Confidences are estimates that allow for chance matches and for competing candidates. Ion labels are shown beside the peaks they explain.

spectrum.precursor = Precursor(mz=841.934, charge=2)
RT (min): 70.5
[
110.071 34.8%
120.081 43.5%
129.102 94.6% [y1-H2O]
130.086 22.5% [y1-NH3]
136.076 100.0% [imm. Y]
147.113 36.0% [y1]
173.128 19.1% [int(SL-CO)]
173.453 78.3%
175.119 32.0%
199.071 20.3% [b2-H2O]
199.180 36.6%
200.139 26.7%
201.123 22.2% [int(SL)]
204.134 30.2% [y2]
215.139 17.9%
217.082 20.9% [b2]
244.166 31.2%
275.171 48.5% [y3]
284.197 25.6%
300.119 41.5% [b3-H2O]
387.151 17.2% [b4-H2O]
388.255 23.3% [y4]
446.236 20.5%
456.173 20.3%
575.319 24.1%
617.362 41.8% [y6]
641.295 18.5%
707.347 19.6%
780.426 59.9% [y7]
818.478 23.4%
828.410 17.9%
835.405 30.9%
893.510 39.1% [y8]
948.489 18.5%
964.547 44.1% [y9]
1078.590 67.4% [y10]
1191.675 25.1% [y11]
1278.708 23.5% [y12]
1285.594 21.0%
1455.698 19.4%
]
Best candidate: DTTSSLNALYTQIAGK
Estimated confidence: 99%
Calculated mass: 1681.8523 Da
Intensity explained: 59%
Protein match: Calx-beta domain-containing protein (SMUL_1093, A0AA86AKX6)

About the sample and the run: Organisms in this study: Sulfurospirillum multivorans and Sulfurospirillum cavolei NBRC 109482. Digestion of the proteins employed trypsin. Acquisition details: instrument Orbitrap Fusion, fragmentation HCD.